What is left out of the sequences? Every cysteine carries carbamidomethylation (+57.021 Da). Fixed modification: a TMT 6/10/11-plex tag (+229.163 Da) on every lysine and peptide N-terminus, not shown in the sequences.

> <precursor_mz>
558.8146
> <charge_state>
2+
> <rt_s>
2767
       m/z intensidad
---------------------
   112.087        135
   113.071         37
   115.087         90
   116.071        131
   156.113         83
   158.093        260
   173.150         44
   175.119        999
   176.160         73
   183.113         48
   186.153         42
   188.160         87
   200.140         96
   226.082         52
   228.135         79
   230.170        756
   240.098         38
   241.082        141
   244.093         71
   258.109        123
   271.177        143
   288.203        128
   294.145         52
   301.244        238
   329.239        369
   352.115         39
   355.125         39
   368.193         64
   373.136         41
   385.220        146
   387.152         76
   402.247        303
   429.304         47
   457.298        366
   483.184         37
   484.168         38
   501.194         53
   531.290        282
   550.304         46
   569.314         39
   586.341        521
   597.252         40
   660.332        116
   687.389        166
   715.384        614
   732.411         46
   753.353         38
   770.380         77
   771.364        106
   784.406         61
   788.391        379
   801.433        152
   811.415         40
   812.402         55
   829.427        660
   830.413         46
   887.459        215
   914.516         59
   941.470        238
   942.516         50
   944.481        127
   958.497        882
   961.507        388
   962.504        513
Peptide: VQEENLR
Assignment confidence: 98%
PTMs: only the fixed ones
Calculated monoisotopic mass: 1115.6138 Da
Precursor mass error: +0.8 ppm
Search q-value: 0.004
Source protein: ATPase family AAA domain-containing protein 3A homolog (bor, Q9VEX6)
Taxon: Drosophila melanogaster
Measured neutral mass: 1115.615 Da
Ion assignments: 175.119 (y1); 288.203 (y2); 402.247 (y3); 531.290 (y4); 660.332 (y5); 788.391 (y6); 329.239 (b1); 457.298 (b2); 586.341 (b3); 715.384 (b4); 829.427 (b5); 942.516 (b6); 158.093 (y1-NH3); 271.177 (y2-NH3); 385.220 (y3-NH3); 770.380 (y6-H2O); 771.364 (y6-NH3); 569.314 (b3-NH3); 811.415 (b5-H2O); 812.402 (b5-NH3); 301.244 (a1); 429.304 (a2); 687.389 (a4); 801.433 (a5); 914.516 (a6); 550.304 (precursor-NH3++); 200.140 (int NL-CO); 226.082 (int EN-H2O); 228.135 (int NL); 240.098 (int QE-H2O); 244.093 (int EN); 258.109 (int QE); 355.125 (int EEN-H2O); 373.136 (int EEN); 387.152 (int QEE); 501.194 (int QEEN); 112.087 (immonium R-NH3); 230.170 (intact tag)

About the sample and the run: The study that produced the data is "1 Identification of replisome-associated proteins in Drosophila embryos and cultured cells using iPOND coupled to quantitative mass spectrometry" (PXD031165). In terms of species, the sample is from Drosophila melanogaster. Experimental condition: extract: iPOND streptavidin pull-down of EdU-labelled nascent chromatin; multiplexed conditions: EdU pulse and thymidine chase replicates. The enzyme used for digestion was trypsin. For these spectra the fragmentation method was HCD.